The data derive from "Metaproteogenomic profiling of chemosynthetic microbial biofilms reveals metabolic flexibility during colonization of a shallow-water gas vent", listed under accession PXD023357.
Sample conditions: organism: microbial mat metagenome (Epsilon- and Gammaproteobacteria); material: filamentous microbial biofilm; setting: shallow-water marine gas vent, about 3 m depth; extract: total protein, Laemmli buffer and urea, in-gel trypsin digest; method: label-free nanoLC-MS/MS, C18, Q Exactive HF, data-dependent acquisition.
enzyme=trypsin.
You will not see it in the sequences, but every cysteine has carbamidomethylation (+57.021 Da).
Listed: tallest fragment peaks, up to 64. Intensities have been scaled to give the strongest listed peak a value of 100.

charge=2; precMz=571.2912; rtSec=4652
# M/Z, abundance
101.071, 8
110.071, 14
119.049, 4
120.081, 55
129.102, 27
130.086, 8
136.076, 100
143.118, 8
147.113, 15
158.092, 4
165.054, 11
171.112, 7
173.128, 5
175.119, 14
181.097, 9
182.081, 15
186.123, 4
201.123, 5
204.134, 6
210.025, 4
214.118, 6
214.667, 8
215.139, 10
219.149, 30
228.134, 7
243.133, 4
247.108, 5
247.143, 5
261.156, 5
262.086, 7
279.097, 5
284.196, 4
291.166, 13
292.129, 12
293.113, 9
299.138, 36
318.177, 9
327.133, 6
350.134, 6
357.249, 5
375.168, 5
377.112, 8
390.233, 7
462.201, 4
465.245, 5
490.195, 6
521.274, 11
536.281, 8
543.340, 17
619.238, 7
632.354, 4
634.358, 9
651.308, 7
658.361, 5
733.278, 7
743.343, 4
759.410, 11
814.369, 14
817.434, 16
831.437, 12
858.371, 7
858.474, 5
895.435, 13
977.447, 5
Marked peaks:
| m/z | ion |
|---|---|
| 120.081 | imm F |
| 129.102 | y1-18 |
| 130.086 | y1-17 |
| 147.113 | y1 |
| 186.123 | y2-18 |
| 204.134 | y2 |
| 219.149 | a2 |
| 247.143 | b2 |
| 291.166 | y3 |
| 375.168 | int NM(ox)I |
| 390.233 | y4 |
| 521.274 | y5 |
| 634.358 | y6 |
| 831.437 | y8-64 |
| 895.435 | y8 |
Sequence: FVNM(ox)IMVSGK - almost certain, 98%
Theoretical neutral mass: 1140.5671 Da | Error: +0.6 ppm | Intensity explained: 31% | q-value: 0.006 | Order taken from the database: F1-V2, N3-M4